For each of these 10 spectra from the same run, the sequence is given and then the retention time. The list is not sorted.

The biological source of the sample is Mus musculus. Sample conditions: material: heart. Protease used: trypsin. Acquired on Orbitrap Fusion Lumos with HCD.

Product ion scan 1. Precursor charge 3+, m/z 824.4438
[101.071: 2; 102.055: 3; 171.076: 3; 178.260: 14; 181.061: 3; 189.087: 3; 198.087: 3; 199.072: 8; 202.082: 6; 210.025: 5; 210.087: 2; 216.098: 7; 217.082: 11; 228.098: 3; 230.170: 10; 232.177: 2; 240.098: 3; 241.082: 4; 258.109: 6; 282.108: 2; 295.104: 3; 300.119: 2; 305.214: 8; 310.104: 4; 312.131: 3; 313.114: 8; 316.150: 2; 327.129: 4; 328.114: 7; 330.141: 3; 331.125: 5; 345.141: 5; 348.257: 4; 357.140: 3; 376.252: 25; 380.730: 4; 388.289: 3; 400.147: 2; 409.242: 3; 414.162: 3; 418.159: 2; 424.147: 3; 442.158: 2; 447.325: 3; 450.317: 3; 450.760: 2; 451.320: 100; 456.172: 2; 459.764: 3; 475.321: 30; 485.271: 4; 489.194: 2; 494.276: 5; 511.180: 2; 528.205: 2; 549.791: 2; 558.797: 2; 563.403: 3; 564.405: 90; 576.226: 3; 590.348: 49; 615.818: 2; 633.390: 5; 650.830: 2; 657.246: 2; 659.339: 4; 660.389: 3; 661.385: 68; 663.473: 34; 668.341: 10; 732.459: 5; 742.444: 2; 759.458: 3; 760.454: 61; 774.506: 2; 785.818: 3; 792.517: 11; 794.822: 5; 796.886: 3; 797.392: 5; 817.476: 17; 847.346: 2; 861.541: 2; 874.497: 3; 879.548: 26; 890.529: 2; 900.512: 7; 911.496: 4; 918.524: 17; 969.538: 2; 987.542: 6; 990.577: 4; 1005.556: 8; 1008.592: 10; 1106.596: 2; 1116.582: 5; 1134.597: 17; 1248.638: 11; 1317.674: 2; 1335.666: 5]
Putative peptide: (+304.21)-AVN(+0.98)AVGTSENSQESEVIK(+304.21) 0.99
What each peak is: y1 (451.320); y2 (564.405); b4 (661.385); b5 (760.454); b3 (590.348); y3 (663.473); b2 (475.321); y5 (879.548); b1 (376.252); b6 (817.476); b7 (918.524); b9 (1134.597); b10 (1248.638); y4 (792.517); internal SE (217.082); y6 (1008.592); b8 (1005.556); internal SE-H2O (199.072); cleaved tag (305.214); internal SEN-H2O (313.114); internal SQ (216.098); b7-H2O (900.512); internal QE (258.109); internal NS (202.082); b8-H2O (987.542); b9-H2O (1116.582); internal SQE (345.141); a5 (732.459); a4 (633.390); internal SEN (331.125); b11 (1335.666); a1 (348.257); y6-H2O (990.577); internal SQE-H2O (327.129); internal TS (189.087); a2 (447.325); internal NSQ (330.141); imm E (102.055); internal NSQ-H2O (312.131); internal SQ-H2O (198.087); internal QE-H2O (240.098); internal TS-H2O (171.076); internal SEV (316.150); b5-H2O (742.444); a7 (890.529); a9 (1106.596); y5-H2O (861.541); imm Q (101.071); y4-H2O (774.506); b11-H2O (1317.674); internal SENS (418.159)
Eluted at 46.2 min

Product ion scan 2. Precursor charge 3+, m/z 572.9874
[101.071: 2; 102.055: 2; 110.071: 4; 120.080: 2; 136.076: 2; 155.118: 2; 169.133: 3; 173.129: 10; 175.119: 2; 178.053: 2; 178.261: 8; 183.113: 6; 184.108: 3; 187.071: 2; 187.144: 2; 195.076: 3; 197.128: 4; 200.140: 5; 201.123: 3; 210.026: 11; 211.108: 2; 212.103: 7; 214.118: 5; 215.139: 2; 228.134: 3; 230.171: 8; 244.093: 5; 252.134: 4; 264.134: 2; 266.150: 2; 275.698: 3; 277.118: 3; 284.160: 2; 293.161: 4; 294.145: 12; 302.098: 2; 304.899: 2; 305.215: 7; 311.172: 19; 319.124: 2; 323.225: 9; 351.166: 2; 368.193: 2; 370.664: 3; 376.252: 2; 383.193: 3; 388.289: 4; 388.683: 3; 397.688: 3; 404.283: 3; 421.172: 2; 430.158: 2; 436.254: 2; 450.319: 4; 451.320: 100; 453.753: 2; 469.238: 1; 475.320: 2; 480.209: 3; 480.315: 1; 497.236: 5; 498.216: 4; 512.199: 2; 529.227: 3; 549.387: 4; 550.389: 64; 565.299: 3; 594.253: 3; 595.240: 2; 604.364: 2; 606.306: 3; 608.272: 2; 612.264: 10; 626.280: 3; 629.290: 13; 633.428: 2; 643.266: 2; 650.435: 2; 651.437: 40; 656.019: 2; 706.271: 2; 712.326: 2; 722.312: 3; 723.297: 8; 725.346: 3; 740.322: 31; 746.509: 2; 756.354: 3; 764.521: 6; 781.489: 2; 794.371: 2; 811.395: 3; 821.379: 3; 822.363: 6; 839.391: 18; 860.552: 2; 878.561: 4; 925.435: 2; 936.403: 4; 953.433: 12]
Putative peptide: NPVGEDQVNLTVK(+304.21) 0.99
What each peak is: y1 (451.320); y2 (550.389); y3 (651.437); b7 (740.322); b3 (311.172); b8 (839.391); b9 (953.433); b3-NH3 (294.145); internal TV-CO (173.129); b6 (612.264); b7-NH3 (723.297); cleaved tag (305.215); b2 (212.103); b8-NH3 (822.363); y4 (764.521); internal TV-H2O (183.113); internal QV-CO (200.140); b5 (497.236); internal DQ (244.093); internal VN (214.118); b9-NH3 (936.403); b3-H2O (293.161); internal PV (197.128); y5 (878.561); internal PVGED (498.216); y2++ (275.698); b7-H2O (722.312); internal PVGEDQ (626.280); internal QV (228.134); b2-NH3 (195.076); b6-H2O (594.253); b5-NH3 (480.209); internal PV-CO (169.133); a8 (811.395); internal PVGE (383.193); a2 (184.108); internal TV (201.123); b8-H2O (821.379); internal GEDQ (430.158); b4-NH3 (351.166); b4 (368.193); internal LT-CO (187.144); internal LT (215.139); imm E (102.055); y5-H2O (860.552); y4-H2O (746.509); internal GE (187.071); b6-NH3 (595.240); y3-H2O (633.428); a7 (712.326); internal GED (302.098); a9 (925.435); imm Q (101.071); a5 (469.238); y6-H2O++ (480.315)
Eluted at 45.5 min

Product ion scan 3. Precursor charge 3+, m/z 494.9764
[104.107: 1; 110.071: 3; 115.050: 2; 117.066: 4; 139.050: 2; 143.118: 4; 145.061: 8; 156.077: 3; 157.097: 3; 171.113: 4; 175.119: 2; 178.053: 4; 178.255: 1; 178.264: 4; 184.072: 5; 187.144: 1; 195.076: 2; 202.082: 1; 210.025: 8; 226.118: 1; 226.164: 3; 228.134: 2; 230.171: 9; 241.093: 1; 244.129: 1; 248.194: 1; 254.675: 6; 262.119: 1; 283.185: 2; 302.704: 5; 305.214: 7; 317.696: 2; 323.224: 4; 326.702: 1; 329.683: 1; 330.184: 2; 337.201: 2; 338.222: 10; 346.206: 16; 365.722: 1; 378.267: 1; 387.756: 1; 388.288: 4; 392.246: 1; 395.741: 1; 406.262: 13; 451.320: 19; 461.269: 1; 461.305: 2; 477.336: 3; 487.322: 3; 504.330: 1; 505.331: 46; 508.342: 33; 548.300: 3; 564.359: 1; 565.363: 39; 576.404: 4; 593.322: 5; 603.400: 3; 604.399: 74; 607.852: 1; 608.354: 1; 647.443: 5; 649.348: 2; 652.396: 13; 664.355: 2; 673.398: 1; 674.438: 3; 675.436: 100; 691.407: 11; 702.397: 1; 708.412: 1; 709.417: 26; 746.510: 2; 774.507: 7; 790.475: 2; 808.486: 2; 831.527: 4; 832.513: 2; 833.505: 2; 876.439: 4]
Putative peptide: (+304.21)-TVVAVGSGGK(+304.21) 0.99
What each peak is: b4 (675.436); b3 (604.399); b2 (505.331); y3 (565.363); y2 (508.342); y5 (709.417); y1 (451.320); y5-H2O++ (346.206); y4 (652.396); b1 (406.262); y5-H2O (691.407); internal GS (145.061); b5 (774.507); cleaved tag (305.214); y2++ (254.675); internal GSG-H2O (184.072); a4 (647.443); a3 (576.404); b6 (831.527); internal VA-CO (143.118); internal GS-CO (117.066); internal VA (171.113); b2-H2O (487.322); a2 (477.336); y1++ (226.164); internal VG (157.097); y6 (808.486); y6-H2O (790.475); y3++ (283.185); y4-H2O++ (317.696); internal GG (115.050); a5 (746.510); internal AVG (228.134); internal VGS-H2O (226.118); internal VGS (244.129); y6-H2O++ (395.741); y4++ (326.702); internal GSG (202.082); a1 (378.267)
Eluted at 36.6 min

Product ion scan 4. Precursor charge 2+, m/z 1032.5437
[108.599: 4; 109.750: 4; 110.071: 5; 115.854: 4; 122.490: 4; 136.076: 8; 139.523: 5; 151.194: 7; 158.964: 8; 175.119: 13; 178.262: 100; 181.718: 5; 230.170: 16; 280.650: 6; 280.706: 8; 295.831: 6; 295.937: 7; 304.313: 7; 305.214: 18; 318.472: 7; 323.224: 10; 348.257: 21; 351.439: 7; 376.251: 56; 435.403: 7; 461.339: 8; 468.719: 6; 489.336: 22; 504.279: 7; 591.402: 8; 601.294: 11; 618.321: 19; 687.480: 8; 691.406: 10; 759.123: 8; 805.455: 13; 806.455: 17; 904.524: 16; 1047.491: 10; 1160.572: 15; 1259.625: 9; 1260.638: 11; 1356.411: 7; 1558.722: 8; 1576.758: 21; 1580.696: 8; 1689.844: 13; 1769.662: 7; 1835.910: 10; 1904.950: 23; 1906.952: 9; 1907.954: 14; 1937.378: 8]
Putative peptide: (+304.21)-AIW(+15.99)NVINWENVTER 0.90
What each peak is: b1 (376.251); b2 (489.336); a1 (348.257); y5 (618.321); cleaved tag (305.214); b5 (904.524); y9 (1160.572); y1 (175.119); b4 (805.455); y5-NH3 (601.294); y10 isotope (1260.638); b3 (691.406); y8 (1047.491); y10 (1259.625); a2 (461.339); y12-NH3 (1558.722); y4 (504.279)
Eluted at 95.7 min

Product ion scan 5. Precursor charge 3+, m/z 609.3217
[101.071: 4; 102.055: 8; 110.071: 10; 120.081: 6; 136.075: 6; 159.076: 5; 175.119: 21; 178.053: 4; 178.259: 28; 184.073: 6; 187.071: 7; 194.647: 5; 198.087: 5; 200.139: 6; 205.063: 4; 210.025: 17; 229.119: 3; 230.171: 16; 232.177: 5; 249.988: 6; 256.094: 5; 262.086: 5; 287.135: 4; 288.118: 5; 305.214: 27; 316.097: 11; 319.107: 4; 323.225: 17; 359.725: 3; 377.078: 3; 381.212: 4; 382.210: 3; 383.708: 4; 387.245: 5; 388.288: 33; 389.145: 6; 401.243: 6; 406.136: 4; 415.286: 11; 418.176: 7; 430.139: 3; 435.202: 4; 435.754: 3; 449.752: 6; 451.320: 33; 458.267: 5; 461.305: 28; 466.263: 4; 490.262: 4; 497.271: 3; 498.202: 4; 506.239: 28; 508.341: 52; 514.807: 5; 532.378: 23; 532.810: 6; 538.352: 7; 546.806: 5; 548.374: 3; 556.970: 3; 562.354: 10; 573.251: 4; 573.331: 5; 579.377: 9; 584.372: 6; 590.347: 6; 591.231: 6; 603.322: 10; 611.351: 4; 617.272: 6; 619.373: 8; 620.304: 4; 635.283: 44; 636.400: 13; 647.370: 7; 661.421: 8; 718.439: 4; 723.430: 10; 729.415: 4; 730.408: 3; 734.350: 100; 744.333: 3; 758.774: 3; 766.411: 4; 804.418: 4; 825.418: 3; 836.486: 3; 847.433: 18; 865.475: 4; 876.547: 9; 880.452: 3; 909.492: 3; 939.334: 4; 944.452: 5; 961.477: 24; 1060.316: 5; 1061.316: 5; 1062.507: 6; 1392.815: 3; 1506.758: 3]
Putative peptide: VK(+304.21)EGM(+15.99)NIVEAMER 0.99
What each peak is: y6 (734.350); y5 (635.283); y4 (506.239); cleaved tag (305.214); y8 (961.477); b2 (532.378); y1 (175.119); y7 (847.433); parent-H2O+++ (603.322); b3 (661.421); internal K(+304.21)EG (619.373); imm E (102.055); y3-NH3 (418.176); y5-H2O (617.272); y8-NH3 (944.452); b7++ (546.806); y3 (435.202); y2-NH3 (287.135); b6++ (490.262); internal GM(+15.99)N (319.107); b5 (865.475); internal K(+304.21)EGM(+15.99) (766.411); b4 (718.439); b4++ (359.725)
Eluted at 41.5 min

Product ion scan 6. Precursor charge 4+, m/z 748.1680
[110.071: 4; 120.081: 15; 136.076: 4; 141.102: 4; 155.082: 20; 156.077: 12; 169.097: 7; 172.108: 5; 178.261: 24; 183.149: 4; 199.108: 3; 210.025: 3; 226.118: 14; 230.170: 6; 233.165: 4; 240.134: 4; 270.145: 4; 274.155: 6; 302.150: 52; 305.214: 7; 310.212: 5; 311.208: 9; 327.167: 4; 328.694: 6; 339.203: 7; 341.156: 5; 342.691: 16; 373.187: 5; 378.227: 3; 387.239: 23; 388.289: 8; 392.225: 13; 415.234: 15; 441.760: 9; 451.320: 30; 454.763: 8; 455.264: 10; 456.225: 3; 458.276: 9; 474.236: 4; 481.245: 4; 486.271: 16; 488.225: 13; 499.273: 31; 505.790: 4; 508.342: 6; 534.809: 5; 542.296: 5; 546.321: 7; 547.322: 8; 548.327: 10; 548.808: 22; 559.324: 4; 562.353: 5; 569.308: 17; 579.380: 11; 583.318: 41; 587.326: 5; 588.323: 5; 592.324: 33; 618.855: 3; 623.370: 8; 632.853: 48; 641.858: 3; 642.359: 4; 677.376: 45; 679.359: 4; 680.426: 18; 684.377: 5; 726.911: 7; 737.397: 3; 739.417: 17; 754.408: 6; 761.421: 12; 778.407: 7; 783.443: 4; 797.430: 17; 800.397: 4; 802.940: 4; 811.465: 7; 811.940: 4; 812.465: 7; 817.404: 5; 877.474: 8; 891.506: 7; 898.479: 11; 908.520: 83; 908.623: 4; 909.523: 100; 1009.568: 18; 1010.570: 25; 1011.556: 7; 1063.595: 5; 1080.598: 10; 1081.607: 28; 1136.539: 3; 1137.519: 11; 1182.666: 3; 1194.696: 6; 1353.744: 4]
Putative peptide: (+304.21)-QNHVVDVSVAVSTPAGLITPIVFNAH 0.99
What each peak is: b9-H2O++ (632.853); b10++ (677.376); b8-H2O++ (583.318); b8++ (592.324); b6++ (499.273); b7++ (548.808); y7 (797.430); b3++ (342.691); imm F (120.081); internal PAG (226.118); b4++ (392.225); y4 (488.225); b12-H2O++ (761.421); y1 (156.077); y8 (898.479); b5++ (441.760); b2 (547.322); internal PAGL (339.203); y9 (1011.556); cleaved tag (305.214); b11++ (726.911); b3 (684.377); y3 (341.156); internal PIV (310.212); b13-H2O++ (811.940); internal PIVFNA (642.359); b4 (783.443); b10 (1353.744); imm H (110.071); internal TPAG (327.167); internal TPA (270.145); b9++ (641.858)
Eluted at 96.8 min

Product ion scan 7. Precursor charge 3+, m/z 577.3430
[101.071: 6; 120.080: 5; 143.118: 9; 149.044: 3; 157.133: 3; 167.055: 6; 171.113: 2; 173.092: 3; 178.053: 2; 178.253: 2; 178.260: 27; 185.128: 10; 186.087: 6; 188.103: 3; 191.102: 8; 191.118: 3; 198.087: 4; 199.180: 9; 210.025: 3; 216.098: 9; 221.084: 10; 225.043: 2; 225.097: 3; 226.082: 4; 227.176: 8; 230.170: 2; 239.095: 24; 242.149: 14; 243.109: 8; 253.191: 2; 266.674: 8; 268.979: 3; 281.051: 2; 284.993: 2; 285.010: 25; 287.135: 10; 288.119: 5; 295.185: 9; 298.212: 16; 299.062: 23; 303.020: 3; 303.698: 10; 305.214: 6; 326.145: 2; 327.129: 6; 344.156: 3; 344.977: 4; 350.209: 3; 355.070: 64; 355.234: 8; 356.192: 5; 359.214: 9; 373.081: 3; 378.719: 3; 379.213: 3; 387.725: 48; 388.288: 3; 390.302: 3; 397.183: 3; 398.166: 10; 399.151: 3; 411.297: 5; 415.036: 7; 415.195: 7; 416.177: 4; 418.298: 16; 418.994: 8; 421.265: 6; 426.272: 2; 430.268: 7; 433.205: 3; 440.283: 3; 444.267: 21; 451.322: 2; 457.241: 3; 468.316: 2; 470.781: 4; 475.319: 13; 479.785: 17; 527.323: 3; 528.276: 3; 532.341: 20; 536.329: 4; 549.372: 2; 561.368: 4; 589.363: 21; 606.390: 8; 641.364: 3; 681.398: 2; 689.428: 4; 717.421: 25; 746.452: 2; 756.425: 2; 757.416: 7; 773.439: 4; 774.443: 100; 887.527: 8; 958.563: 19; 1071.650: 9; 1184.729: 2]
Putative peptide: (+304.21)-IGGGQGIALIIQNTA 0.99
What each peak is: b6 (774.443); b5 (717.421); b4 (589.363); b3 (532.341); b8 (958.563); internal IAL (298.212); b1 (418.298); internal GIA (242.149); b2 (475.319); y3-H2O (287.135); b9 (1071.650); y2 (191.102); internal IIQ (355.234); b7 (887.527); internal GGQ (243.109); b6-NH3 (757.416); y4-H2O (415.195); cleaved tag (305.214); imm Q (101.071); internal IQN (356.192); internal IALI (411.297); y3-NH3 (288.119); a4 (561.368); y4-NH3 (416.177); a5 (689.428); internal QNT (344.156); y2-H2O (173.092); y6-H2O (641.364); y5-H2O (528.276); a1 (390.302); y4 (433.205); internal IQNT (457.241); b6-H2O (756.425); internal QNT-H2O (326.145); b10 (1184.729); internal LIIQ (468.316); a6 (746.452)
Eluted at 93.2 min

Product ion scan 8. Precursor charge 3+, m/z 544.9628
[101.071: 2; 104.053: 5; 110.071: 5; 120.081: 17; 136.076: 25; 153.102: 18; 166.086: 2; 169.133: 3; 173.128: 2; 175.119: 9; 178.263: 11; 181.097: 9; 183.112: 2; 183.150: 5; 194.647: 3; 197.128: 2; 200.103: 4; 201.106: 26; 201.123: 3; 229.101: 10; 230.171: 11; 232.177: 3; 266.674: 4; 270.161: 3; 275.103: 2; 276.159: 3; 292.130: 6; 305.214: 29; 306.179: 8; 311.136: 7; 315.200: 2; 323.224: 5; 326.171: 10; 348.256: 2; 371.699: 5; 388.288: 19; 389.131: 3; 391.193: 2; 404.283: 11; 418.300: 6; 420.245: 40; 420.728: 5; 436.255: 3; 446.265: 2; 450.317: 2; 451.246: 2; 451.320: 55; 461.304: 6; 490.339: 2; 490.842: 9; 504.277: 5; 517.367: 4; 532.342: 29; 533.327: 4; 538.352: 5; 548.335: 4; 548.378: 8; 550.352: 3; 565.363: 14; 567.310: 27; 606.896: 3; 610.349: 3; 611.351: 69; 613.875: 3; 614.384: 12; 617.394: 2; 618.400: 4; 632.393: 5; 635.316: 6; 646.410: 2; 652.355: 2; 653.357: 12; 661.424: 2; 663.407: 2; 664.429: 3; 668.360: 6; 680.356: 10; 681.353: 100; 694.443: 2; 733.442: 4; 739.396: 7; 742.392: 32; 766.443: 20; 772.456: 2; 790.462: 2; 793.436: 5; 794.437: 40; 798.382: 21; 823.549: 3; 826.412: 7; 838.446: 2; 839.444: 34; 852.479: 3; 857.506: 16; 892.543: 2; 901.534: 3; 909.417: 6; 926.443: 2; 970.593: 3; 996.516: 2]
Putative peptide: (+304.21)-N(+0.98)FNLPMC(+57.02)K(+304.21) 0.99
What each peak is: b3 (681.353); y2 (611.351); y1 (451.320); b1 (420.245); b4 (794.437); y4 (839.444); y3 (742.392); cleaved tag (305.214); b2 (567.310); internal PM-CO (201.106); a4 (766.443); imm F (120.081); a3 (653.357); internal PM (229.101); y2++ (306.179); y3++ (371.699); imm M (104.053); internal PMC(+57.02) (389.131)
Eluted at 66.7 min

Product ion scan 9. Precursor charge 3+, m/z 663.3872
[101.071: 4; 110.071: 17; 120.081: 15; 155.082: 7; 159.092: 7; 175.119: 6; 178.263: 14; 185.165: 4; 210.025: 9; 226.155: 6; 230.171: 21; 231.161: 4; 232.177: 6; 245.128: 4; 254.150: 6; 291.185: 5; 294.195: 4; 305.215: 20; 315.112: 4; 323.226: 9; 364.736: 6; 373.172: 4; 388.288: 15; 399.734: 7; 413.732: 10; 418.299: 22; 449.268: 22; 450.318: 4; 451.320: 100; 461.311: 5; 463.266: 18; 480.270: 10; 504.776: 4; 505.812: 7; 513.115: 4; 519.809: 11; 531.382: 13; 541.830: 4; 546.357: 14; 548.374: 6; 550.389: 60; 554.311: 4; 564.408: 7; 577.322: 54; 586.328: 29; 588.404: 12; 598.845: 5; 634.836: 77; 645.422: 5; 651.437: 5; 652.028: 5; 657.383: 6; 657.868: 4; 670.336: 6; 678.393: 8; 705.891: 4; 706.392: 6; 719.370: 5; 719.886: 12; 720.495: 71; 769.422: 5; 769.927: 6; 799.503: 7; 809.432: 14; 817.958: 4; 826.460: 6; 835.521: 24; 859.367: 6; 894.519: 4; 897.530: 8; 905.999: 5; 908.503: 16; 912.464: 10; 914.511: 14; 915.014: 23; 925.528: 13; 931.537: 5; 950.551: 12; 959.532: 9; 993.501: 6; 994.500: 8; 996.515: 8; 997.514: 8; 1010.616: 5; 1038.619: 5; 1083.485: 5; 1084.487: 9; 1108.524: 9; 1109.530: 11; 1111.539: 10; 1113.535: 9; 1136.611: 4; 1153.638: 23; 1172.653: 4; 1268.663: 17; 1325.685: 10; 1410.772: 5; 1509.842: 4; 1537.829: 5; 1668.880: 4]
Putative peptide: (+304.21)-RFSMVIDN(+0.98)GIVK(+304.21) 0.99
What each peak is: y1 (451.320); b8++ (634.836); y4 (720.495); y2 (550.389); b7++ (577.322); y5 (835.521); b7 (1153.638); cleaved tag (305.215); b5++ (463.266); b8 (1268.663); b5-NH3 (908.503); imm F (120.081); b4-NH3 (809.432); b5 (925.528); y6 (950.551); b10++ (719.886); b6++ (519.809); b4++ (413.732); b9 (1325.685); a5 (897.530); b3-NH3 (678.393); b4 (826.460); parent-H2O+++ (657.383); b11++ isotope (769.927); b11++ (769.422); b11 (1537.829); b6 (1038.619); a6 (1010.616); b1 (461.311); b1++ (231.161); y11-H2O (1509.842); b7-NH3 (1136.611)
Eluted at 66.2 min

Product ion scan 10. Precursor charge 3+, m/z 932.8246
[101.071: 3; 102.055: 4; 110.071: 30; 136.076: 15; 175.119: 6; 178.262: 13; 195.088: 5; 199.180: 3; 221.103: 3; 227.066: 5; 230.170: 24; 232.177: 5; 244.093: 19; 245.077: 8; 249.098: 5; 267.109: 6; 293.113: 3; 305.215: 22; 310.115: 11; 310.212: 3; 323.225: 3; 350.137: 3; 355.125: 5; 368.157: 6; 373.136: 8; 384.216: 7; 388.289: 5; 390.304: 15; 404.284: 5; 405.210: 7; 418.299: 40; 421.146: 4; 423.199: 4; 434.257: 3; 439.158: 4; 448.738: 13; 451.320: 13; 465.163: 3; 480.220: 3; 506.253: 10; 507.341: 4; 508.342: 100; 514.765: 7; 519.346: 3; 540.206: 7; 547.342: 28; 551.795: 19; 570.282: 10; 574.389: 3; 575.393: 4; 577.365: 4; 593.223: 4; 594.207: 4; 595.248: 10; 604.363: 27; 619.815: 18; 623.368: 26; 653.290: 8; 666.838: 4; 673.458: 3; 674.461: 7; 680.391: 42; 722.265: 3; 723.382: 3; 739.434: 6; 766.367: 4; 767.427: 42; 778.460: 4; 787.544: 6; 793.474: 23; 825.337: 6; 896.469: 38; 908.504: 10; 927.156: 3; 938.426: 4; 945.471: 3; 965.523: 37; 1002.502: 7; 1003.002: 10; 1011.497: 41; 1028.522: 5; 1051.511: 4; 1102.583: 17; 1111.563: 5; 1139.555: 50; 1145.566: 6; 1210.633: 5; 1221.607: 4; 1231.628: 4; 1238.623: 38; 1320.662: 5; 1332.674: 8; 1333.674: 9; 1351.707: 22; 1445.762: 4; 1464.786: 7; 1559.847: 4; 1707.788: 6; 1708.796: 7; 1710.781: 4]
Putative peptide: (+304.21)-IEGYEDQVLITEHGDLGN(+0.98)GK(+304.21) 0.99
What each peak is: y2 (508.342); b7 (1139.555); y4 (680.391); b4 (767.427); b6 (1011.497); b1 (418.299); b5 (896.469); b8 (1238.623); y7 (965.523); imm H (110.071); b2 (547.342); b3 (604.363); y3 (623.368); y5 (793.474); b9 (1351.707); cleaved tag (305.215); y8++ (551.795); internal DQ (244.093); y8 (1102.583); imm Y (136.076); a1 (390.304); y1 (451.320); internal HGD (310.115); y6 (908.504); b15++ isotope (1003.002); y10 isotope (1333.674); y10 (1332.674); internal EDQ (373.136); internal ED (245.077); b10 (1464.786); b15++ (1002.502); a4 (739.434); internal TEH (368.157); internal EH (267.109); internal ED-H2O (227.066); internal EDQ-H2O (355.125); a8 (1210.633); a7 (1111.563); internal EH-H2O (249.098); internal HG (195.088); y9 (1231.628); internal HGDL (423.199); y11 (1445.762); imm E (102.055); y10++ (666.838); internal EHGD (439.158); b8-NH3 (1221.607); imm Q (101.071); internal YE (293.113); internal EGY (350.137); parent-NH3+++ (927.156); a2 (519.346); internal GYED (465.163); y11++ (723.382)
Eluted at 67.5 min